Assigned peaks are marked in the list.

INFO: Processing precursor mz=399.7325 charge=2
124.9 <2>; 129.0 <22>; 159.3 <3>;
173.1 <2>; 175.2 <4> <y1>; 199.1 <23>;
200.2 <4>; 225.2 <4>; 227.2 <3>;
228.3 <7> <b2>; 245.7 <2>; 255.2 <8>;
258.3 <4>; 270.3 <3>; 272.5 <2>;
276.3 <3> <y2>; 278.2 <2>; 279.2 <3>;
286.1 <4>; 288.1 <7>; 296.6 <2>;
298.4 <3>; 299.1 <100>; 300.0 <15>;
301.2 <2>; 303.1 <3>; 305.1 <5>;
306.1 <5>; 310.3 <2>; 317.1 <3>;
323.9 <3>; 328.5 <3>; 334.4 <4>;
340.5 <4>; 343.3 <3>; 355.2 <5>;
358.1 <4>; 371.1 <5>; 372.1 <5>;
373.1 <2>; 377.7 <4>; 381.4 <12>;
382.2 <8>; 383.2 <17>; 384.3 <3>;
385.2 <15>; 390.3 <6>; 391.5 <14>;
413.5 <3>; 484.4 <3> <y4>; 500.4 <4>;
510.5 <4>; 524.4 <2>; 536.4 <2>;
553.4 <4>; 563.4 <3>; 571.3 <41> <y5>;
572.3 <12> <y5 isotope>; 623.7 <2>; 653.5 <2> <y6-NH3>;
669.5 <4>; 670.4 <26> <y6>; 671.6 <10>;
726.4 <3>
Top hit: KVSAHTR, confident
Chemical formula: C33H59N13O10
Calculated monoisotopic mass: 797.4508 Da
Mass error: -0.4 ppm
Matched intensity: 20%
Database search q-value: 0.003
Species: Mus musculus
Observed mass: 797.450 Da
Order not fixed by the main ion series: A4-H5

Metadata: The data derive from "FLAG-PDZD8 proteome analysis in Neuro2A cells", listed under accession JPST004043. Sample source (organism): Mus musculus. The sample: strain: Neuro2A; material: anti-FLAG immunoprecipitate from whole cell extract; extract: anti-FLAG affinity purification, SDS-PAGE. Enzyme: trypsin. Instrument | LTQ Orbitrap. MS2 resolution: low (0.5 m/z tolerance).